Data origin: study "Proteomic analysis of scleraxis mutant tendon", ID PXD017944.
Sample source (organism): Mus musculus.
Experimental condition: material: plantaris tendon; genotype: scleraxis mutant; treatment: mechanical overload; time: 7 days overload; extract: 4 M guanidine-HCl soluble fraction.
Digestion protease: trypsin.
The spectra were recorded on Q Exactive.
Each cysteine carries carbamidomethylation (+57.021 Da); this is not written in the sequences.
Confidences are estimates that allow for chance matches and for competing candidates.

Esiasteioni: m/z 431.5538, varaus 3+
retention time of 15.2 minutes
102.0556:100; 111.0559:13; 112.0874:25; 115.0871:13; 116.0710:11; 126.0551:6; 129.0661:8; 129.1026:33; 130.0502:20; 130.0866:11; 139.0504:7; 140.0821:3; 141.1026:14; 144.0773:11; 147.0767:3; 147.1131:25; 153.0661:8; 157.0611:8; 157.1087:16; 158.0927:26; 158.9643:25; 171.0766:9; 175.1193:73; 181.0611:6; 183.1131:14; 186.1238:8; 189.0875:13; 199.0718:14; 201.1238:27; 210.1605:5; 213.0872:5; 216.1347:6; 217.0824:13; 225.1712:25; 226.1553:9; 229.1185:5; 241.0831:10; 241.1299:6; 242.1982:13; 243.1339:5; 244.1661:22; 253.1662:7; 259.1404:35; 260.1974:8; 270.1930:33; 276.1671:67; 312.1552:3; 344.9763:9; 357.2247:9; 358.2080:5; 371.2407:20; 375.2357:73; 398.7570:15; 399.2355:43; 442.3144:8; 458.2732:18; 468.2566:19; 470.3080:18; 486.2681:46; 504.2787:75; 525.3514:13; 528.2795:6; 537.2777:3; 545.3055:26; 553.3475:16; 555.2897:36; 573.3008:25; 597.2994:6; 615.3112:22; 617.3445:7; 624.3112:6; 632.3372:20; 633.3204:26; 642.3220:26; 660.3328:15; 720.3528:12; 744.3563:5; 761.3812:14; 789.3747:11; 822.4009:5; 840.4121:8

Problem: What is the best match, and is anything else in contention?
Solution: RLESSSEEVTR (prob. 0.99)

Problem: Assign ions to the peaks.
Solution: imm. E at 102.06, y_4+ at 504.28, y_3+ at 375.24, y_1+ at 175.12, y_2+ at 276.17, b_4+ at 486.27, b_3+ at 399.24, b_5-H2O+ at 555.29, y_2-NH3+ at 259.14, b_2+ at 270.19, int. VT at 201.12, a_5+ at 545.31, y_5+ at 633.32, y_1-NH3+ at 158.09, b_6-H2O+ at 642.32, imm. R-NH3 at 112.09, b_5+ at 573.30, y_5-H2O+ at 615.31, a_6+ at 632.34, a_3+ at 371.24, b_4-H2O+ at 468.26, a_4+ at 458.27, y_1-H2O+ at 157.11, b_6+ at 660.33, a_7+ at 761.38, int. VT-H2O at 183.11, int. ES-H2O at 199.07, a_2+ at 242.20, int. ES at 217.08, int. ES-CO at 189.09, y_6+ at 720.35, b_7+ at 789.37, y_3-H2O+ at 357.22, b_2-NH3+ at 253.17, int. EV at 229.12, int. LE at 243.13, y_3-NH3+ at 358.21

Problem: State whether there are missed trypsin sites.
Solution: 1 (after R1).

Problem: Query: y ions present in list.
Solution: y1, y2, y3, y4, y5 and y6.

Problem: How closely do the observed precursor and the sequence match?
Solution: Computed m/z 431.5529, giving +2.1 ppm error.

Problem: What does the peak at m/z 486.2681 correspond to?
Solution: The ion observed at m/z 486.2681 is b_4+. It represents the first 4 residues (RLES), charge 1+.